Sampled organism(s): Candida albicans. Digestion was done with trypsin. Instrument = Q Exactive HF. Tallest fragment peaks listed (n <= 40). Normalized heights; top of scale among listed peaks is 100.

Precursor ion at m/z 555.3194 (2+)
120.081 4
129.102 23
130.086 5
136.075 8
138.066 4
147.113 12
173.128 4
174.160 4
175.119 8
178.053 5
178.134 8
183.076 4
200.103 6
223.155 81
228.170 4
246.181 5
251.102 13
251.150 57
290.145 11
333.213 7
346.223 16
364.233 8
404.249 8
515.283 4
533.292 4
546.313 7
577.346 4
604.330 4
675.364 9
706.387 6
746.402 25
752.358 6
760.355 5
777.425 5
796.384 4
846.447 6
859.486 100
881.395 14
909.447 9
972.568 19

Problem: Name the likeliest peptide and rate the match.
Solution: HILAAAEASVK
Confidence in the match: 99%
Runners-up: n/a

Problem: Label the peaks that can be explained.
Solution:
129.10: y1-H2O
130.09: y1-NH3
147.11: y1
223.16: a2
228.17: y2-H2O
246.18: y2
251.15: b2
333.21: y3
346.22: b3-H2O
364.23: b3
404.25: y4
515.28: y5-H2O
533.29: y5
546.31: parent-H2O²⁺
577.35: b6
604.33: y6
675.36: y7
706.39: b7
746.40: y8
777.43: b8
846.45: b9-H2O
859.49: y9
972.57: y10

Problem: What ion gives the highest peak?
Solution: m/z 859.486 is assigned as y9, that is, the last 9 residues (LAAAEASVK), charge 1+.

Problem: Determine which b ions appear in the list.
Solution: b2, b3, b6, b7 and b8.

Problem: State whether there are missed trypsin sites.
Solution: Zero.

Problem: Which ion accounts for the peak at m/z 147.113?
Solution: At m/z 147.113 the ion is y1, which denotes the last residue (K), charge 1+.